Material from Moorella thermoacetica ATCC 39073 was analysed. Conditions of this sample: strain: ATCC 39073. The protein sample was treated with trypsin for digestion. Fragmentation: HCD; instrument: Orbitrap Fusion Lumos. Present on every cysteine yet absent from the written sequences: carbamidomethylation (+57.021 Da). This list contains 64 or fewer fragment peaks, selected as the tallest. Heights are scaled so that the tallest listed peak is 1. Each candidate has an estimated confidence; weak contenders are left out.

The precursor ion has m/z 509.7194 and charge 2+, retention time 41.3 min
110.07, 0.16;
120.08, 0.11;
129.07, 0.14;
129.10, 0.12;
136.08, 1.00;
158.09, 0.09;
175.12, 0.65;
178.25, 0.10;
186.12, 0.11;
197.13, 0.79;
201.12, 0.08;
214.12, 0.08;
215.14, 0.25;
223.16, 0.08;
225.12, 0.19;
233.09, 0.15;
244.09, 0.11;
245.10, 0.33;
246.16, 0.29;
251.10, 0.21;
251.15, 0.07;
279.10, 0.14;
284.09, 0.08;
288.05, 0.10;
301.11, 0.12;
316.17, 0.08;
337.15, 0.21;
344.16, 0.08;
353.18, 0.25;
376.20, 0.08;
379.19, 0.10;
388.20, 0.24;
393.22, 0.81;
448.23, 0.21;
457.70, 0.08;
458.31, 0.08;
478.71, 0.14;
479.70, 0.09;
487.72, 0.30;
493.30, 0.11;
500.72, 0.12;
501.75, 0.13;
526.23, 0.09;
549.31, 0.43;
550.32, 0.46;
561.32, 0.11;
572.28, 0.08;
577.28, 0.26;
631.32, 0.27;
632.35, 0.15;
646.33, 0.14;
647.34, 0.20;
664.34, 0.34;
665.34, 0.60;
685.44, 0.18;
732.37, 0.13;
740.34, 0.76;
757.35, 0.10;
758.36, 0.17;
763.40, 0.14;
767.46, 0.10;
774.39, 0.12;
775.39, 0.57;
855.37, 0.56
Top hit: YDYECLR
Confidence: 0.99
Mods: only the fixed ones | Elemental formula: C44H63N11O15S | Calculated mass: 1017.4226 Da | Bond coverage: 5 of 6 | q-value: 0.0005 | Order not shown by the fragments: C5-L6
Ion assignments: 175.12: y1 | 448.23: y3 | 577.28: y4 | 740.34: y5 | 855.37: y6 | 279.10: b2 | 158.09: y1-17 | 251.10: a2 | 136.08: imm Y